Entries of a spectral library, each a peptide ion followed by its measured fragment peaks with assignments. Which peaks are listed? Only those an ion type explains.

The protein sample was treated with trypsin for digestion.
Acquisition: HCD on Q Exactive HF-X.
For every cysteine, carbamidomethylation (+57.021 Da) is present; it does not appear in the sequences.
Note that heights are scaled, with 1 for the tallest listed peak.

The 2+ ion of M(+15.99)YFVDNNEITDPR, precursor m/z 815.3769
```text
• (120.083,0.083) F immonium
• (136.077,0.019) Y immonium
• (175.122,0.055) y1
• (247.111,0.030) b2-CH4SO
• (272.176,1.000) y2
• (283.115,0.253) a2
• (311.110,0.228) b2
• (387.204,0.018) y3
• (394.182,0.050) b3-CH4SO
• (458.181,0.258) b3
• (488.252,0.038) y4
• (601.340,0.041) y5
• (672.280,0.015) b5
• (730.379,0.020) y6
• (844.427,0.026) y7
• (958.471,0.051) y8
• (1073.500,0.141) y9
• (1172.570,0.116) y10
• (1319.641,0.081) y11
```
Est. probability: 99%

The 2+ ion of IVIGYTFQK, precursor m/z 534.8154
```text
• (120.083,0.375) F immonium
• (129.104,0.101) y1-H2O
• (136.078,0.098) Y immonium
• (147.115,0.091) y1
• (185.167,1.000) a2
• (213.163,0.496) b2
• (249.128,0.071) internal TF
• (258.148,0.071) y2-NH3
• (275.175,0.080) y2
• (422.246,0.101) y3
• (523.293,0.097) y4
• (686.359,0.088) y5
• (743.382,0.437) y6
• (856.468,0.649) y7
• (955.536,0.069) y8
```
Est. probability: 99%